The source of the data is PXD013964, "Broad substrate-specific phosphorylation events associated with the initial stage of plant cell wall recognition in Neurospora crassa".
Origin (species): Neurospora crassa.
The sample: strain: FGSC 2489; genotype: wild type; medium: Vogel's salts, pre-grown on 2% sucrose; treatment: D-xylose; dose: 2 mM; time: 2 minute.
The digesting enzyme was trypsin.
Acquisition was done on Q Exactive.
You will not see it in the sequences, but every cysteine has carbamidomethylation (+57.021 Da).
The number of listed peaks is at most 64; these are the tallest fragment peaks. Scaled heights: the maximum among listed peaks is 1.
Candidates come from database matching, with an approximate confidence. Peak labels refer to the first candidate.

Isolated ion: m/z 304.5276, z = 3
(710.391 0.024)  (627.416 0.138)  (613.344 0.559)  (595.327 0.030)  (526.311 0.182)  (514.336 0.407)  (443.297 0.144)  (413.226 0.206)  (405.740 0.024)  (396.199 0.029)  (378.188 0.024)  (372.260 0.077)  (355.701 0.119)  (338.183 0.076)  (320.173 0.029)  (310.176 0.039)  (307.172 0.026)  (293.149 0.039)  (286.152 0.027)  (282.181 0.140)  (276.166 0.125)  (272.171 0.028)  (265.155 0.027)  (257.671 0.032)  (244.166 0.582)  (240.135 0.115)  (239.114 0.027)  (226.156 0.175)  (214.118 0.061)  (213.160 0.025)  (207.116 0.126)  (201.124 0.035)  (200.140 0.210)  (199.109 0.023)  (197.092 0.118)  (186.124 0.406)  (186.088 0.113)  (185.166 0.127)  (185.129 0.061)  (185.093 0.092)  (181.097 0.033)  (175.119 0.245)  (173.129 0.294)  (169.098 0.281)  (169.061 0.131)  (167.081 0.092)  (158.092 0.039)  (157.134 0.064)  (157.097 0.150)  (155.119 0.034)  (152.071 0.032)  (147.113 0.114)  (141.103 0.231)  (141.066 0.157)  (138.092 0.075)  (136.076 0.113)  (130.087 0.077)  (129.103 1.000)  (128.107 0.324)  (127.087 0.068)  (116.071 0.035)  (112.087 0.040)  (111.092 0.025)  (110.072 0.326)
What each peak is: 147.113 y1, 244.166 y2, 372.260 y3, 443.297 y4, 514.336 y5, 257.671 y5 2+, 627.416 y6, 186.088 b2, 129.103 y1-H2O, 130.087 y1-NH3, 226.156 y2-H2O, 169.061 b2-NH3, 158.092 a2
Peptide call: ANVLAAKPK (99%)
PTMs: none
Chemical formula: C41H74N12O11
Explained intensity: 34%
Bonds covered: 7 of 8
Species: Neurospora crassa
Observed mass: 910.561 Da
Residues the ladder does not order: A1-N2